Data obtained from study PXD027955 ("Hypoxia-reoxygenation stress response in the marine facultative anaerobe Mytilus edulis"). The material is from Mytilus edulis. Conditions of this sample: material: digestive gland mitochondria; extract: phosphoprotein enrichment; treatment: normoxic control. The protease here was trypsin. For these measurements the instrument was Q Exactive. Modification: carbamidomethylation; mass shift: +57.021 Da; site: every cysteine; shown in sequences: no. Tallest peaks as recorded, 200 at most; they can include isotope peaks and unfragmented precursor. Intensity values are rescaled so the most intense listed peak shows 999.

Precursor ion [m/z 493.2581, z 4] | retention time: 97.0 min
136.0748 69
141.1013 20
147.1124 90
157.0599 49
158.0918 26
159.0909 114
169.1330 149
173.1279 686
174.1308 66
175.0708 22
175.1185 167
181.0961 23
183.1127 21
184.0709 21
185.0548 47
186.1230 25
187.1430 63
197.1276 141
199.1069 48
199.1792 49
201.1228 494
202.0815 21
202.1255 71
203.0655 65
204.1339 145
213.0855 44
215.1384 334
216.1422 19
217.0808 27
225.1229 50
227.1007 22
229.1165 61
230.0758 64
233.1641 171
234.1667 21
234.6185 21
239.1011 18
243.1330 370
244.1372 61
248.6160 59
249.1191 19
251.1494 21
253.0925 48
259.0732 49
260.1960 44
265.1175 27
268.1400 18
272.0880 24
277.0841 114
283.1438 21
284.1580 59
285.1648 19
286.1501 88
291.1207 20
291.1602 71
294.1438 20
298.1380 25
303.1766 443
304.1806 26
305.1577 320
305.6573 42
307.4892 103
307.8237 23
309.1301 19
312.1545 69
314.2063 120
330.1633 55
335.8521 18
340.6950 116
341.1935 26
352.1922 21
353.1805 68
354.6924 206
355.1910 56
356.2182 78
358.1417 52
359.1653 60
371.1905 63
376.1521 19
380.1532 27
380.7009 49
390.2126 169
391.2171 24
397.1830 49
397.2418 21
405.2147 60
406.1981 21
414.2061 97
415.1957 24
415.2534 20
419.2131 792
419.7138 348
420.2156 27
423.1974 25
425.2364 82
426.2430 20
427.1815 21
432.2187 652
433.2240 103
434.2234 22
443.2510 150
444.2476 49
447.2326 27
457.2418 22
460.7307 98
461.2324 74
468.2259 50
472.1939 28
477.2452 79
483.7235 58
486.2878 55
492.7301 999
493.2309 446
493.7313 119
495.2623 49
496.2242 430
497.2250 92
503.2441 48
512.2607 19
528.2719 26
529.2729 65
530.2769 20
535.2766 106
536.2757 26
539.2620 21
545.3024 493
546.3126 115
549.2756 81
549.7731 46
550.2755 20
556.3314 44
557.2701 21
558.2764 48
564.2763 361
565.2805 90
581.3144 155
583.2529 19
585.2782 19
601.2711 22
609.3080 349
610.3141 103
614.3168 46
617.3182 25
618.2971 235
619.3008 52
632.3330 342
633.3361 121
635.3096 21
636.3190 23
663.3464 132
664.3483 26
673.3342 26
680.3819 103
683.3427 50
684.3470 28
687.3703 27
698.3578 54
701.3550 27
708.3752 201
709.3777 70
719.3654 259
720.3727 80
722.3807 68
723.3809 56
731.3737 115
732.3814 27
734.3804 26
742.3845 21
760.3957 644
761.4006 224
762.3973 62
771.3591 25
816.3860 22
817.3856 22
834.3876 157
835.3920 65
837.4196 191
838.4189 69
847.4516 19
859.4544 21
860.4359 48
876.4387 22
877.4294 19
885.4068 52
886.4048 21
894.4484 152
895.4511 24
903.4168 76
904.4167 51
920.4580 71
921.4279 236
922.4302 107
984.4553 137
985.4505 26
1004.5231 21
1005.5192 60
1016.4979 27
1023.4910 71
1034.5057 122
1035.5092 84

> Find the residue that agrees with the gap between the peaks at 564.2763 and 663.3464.
The spacing comes out at 99.0701. That corresponds to valine (V), residue mass 99.0684.

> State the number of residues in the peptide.
17 residues.

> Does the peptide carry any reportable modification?
Yes, this peptide carries oxidation on M8.

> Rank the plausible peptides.
SRDHLVEM[Oxidation]LLPVSSWGK
Probability correct: 99%
Runners-up: none found

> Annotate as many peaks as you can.
y1 at 147.1124, imm. W at 159.0909, y2-H2O at 186.1230, y2 at 204.1339, b4²⁺ at 248.6160, b4²⁺ iso1 at 249.1191, int. PVS at 284.1580, b5²⁺ at 305.1577, b5²⁺ iso1 at 305.6573, b6²⁺ at 354.6924, b6²⁺ iso1 at 355.1910, int. VEM[Oxidation]-H2O at 358.1417, b3 at 359.1653, int. PVSS at 371.1905, int. VEM[Oxidation] at 376.1521, y7²⁺ at 380.7009, y3 at 390.2126, y3 iso1 at 391.2171, int. LPVS at 397.2418, b7²⁺ at 419.2131, b7²⁺ iso1 at 419.7138, b7²⁺ iso2 at 420.2156, y4 at 477.2452, b8-H2O²⁺ at 483.7235, b4 at 496.2242, b4 iso1 at 497.2250, b9²⁺ at 549.2756, b9²⁺ iso1 at 549.7731, b9²⁺ iso2 at 550.2755, int. PVSSW at 557.2701, y5 at 564.2763, y5 iso1 at 565.2805, a5 at 581.3144, b5 at 609.3080, b5 iso1 at 610.3141, y6 at 663.3464, y6 iso1 at 664.3483, a6 at 680.3819, b6 at 708.3752, b6 iso1 at 709.3777, y7-H2O at 742.3845, y7 at 760.3957, y7 iso1 at 761.4006, y7 iso2 at 762.3973, b7 at 837.4196, b7 iso1 at 838.4189, b8-CH4SO at 920.4580, b8 at 984.4553, b8 iso1 at 985.4505
Probable second peptide in the scan: NDLLEYIGNHYK (3+, m/z 493.58): b2 at 230.0758, y3 at 447.2326, y5 at 618.2971, y7 at 894.4484, y8 at 1023.4910